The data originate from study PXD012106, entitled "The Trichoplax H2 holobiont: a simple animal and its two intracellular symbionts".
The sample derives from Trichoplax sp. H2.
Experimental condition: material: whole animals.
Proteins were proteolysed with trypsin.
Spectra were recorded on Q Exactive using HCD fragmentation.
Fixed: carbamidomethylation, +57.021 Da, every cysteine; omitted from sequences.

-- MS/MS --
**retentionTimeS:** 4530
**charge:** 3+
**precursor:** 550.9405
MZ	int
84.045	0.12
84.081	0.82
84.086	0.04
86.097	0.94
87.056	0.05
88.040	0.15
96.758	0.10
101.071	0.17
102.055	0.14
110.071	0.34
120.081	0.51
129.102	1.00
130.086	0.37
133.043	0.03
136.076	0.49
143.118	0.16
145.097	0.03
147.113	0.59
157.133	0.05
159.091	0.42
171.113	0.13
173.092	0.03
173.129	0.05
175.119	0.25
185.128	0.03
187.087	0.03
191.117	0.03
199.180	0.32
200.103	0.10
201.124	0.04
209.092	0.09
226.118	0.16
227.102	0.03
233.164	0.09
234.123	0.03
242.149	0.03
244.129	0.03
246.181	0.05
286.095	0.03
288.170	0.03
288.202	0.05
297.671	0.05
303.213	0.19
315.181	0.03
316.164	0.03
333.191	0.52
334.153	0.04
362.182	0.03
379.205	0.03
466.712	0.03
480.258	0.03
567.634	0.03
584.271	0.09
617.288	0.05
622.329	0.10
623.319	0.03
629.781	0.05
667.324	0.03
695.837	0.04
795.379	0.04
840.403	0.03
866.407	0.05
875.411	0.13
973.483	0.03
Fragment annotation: y1 +K (147.113), y2 +V (246.181), y5 +CNF (667.324), y6 +Q (795.379), y7 +A (866.407), b2 +DK (244.129), b5 +QLH (622.329), b10++ (629.781), y1-H2O (129.102), y1-NH3 (130.086), y11-NH3++ (695.837), b2-H2O (226.118), b2-NH3 (227.102), a1 (88.040), internal AQ (200.103), internal QL (242.149), internal QLH (379.205), Q-NH3 immonium (84.045), K-NH3 immonium (84.081), L/I immonium (86.097), N immonium (87.056), Q immonium (101.071), H immonium (110.071), F immonium (120.081), C(cam) immonium (133.043), Y immonium (136.076)
Best match: DKQLHYAQCNFVK [0.99]
Modified residues: only the fixed ones; Molecular formula: C73H111N21O21S; Theoretical neutral mass: 1649.7984 Da; Precursor mass error: +0.8 ppm; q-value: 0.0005; Protein match: DUF2452 domain-containing protein (TRIADDRAFT_36122, B3RZE1); Order not shown by the fragments: D1-K2, Q3-H5, C9-N10